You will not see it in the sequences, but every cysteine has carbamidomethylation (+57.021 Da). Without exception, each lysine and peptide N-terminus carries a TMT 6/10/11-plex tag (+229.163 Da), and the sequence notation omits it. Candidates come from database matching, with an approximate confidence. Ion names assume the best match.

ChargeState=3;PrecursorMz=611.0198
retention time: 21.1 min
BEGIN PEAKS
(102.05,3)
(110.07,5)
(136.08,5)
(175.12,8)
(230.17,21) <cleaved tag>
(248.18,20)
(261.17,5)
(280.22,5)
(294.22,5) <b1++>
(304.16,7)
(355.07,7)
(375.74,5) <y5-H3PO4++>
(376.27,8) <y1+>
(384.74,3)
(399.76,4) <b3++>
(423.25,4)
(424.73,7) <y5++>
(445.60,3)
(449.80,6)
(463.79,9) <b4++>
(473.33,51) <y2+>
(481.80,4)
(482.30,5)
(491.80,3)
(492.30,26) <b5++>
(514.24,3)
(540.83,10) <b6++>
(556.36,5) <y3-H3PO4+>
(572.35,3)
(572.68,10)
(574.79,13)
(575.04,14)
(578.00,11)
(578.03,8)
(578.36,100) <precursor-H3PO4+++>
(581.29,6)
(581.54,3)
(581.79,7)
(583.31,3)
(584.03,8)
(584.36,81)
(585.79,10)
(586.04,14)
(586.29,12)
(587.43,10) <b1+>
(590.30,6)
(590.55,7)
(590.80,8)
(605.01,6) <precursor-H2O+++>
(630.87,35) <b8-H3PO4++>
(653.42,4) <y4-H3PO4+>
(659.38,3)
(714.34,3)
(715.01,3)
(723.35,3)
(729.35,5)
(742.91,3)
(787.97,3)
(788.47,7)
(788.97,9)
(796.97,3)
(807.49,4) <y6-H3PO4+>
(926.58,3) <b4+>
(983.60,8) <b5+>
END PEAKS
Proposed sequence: KPNQGPPT[+79.9663]PK - 0.99
Modifications: phosphorylation on T8; Calculated monoisotopic mass: 1830.0373 Da; Mass error: +0.1 ppm; Bond coverage: 7 of 9; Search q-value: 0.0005; Measured neutral mass: 1830.038 Da

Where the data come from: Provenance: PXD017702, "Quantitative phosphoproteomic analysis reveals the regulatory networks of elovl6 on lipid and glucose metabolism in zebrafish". The sample was sourced from Danio rerio. Experimental condition: material: liver; extract: IMAC phosphopeptide enrichment; tmt mix: wild type and elovl6 knockout livers. Protein digestion was performed with trypsin. Instrument: Q Exactive Plus (fragmentation by HCD).